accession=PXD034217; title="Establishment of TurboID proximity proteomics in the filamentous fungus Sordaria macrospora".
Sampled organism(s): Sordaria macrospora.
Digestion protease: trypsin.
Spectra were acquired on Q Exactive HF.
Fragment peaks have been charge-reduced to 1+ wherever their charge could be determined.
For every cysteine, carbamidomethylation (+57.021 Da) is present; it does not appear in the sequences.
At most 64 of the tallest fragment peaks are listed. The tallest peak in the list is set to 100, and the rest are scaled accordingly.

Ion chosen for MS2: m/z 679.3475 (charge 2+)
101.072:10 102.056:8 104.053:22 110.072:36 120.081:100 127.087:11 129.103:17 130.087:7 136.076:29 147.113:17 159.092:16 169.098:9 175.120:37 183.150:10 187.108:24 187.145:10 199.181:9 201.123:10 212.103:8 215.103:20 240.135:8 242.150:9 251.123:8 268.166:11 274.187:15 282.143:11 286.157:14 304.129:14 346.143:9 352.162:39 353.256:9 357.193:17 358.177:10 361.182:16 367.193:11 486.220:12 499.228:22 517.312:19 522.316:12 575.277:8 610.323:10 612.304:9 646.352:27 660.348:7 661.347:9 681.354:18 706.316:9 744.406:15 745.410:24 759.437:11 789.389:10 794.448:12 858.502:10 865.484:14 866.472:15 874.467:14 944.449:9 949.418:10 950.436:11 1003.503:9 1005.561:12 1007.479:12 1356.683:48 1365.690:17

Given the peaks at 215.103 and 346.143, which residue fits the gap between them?
The gap is 131.040, which matches methionine (M), residue mass 131.040.

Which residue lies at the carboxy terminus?
Lysine (K)

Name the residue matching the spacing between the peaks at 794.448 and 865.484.
The gap equals 71.036 and corresponds to alanine (A), which has a residue mass of 71.037.

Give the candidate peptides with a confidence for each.
DVMFALATAAGYK
Conf.: 0.99

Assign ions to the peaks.
- 104.05: M immonium
- 120.08: F immonium
- 129.10: y1-H2O
- 130.09: y1-NH3
- 136.08: Y immonium
- 147.11: y1
- 187.11: a2
- 215.10: b2
- 346.14: b3
- 367.19: y3
- 610.32: y6
- 681.35: y7
- 794.45: y8
- 865.48: y9

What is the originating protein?
Glutamine synthetase (SMACR_07837, A0A8S8ZSJ5), residues 683 to 695.

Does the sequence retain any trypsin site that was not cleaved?
The peptide contains none.

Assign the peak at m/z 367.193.
The peak at m/z 367.193 is the ion y3, which here means the last 3 residues (GYK), charge 1+.